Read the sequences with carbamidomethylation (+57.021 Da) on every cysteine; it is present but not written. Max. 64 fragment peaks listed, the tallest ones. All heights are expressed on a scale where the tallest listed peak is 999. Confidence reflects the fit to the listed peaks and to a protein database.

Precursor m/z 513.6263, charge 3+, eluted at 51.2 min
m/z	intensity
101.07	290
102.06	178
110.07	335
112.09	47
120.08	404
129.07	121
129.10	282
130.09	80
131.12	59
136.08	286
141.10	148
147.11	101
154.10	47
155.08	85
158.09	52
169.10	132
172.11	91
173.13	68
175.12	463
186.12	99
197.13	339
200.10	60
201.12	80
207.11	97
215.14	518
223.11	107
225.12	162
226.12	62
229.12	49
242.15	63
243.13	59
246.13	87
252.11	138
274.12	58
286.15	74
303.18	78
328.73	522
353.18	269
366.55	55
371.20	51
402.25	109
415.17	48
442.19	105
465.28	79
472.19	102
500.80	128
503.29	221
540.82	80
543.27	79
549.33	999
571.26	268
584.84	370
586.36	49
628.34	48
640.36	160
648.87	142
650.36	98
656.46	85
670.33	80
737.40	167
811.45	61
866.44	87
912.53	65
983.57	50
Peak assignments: {"y1+ +R": 175.12, "y5+": 656.46, "y5++": 328.73, "y8++ +SAD": 465.28, "y9++ +A": 500.80, "y10++ +P": 549.33, "y11++ +A": 584.84, "y12++ +Q": 648.87, "b2+ +EI": 243.13, "b3+ +Q": 371.20, "y1-NH3+": 158.09, "y8-NH3+": 912.53, "y9-NH3+": 983.57, "y10-NH3++": 540.82, "y12-NH3++": 640.36, "b2-H2O+": 225.12, "b3-H2O+": 353.18, "a1+": 102.06, "a2+": 215.14, "int AP-CO": 141.10, "int AP": 169.10, "int QA-CO": 172.11, "int QA": 200.10, "int DI-CO": 201.12, "int DI": 229.12, "int IQ": 242.15, "int PASAD": 442.19, "Q immonium": 101.07, "R-NH3 immonium": 112.09}
Top hit: EIQAPASADIRVLR
ID confidence: secure
Alternatives: none found
Molecular formula: C66H115N21O21; Monoisotopic mass: 1537.8576 Da; Precursor error: -0.4 ppm; Matched intensity: 55%; Observed mass: 1537.857 Da; Order taken from the database: E1-I2, S7-D9, I10-L13

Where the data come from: Sample source (organism): Homo sapiens. Digestion was done with trypsin. The experiment used HCD for fragmentation.